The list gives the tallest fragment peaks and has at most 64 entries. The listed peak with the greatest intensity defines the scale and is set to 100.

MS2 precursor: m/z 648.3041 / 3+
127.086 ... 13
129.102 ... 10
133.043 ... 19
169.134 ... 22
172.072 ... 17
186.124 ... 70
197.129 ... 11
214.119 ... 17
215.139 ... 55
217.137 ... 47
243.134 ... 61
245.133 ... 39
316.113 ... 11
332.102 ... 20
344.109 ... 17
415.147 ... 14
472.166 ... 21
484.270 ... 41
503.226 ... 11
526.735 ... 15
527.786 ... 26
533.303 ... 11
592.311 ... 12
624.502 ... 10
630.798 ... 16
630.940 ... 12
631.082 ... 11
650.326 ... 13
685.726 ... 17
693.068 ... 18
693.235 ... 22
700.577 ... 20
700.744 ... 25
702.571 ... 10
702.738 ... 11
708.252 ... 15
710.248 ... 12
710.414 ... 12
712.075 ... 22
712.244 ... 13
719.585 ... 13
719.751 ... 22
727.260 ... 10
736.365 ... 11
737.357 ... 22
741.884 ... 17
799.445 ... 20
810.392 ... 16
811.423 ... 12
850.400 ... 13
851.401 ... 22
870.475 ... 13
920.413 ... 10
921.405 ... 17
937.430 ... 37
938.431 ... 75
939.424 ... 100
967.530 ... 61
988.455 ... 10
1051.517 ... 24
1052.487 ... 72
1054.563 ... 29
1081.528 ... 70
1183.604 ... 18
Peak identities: 133.043 = immonium C(cam) | 172.072 = b2 | 332.102 = b3 | 484.270 = y9^2 | 527.786 = y10^2 | 592.311 = y11^2 | 741.884 = y14^2 | 799.445 = y7 | 870.475 = y8 | 967.530 = y9 | 1054.563 = y10 | 1183.604 = y11
Assignment: NGC(cam)EGEIESPASSTHVLR, probability 0.90
Chemical formula: C78H127N25O31S
Share of listed intensity explained: 19%
Bond coverage: 8 of 17
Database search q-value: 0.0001

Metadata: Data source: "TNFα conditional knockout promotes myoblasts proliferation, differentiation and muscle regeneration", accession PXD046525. Source organism: Mus musculus. Sample conditions: material: primary myoblasts; genotype: floxed control (Tnf flox); time: 2 days differentiation; extract: cytoplasmic protein fraction. The digest was prepared with trypsin. Peptides were fragmented with HCD and the spectra were recorded on Orbitrap Exploris 480.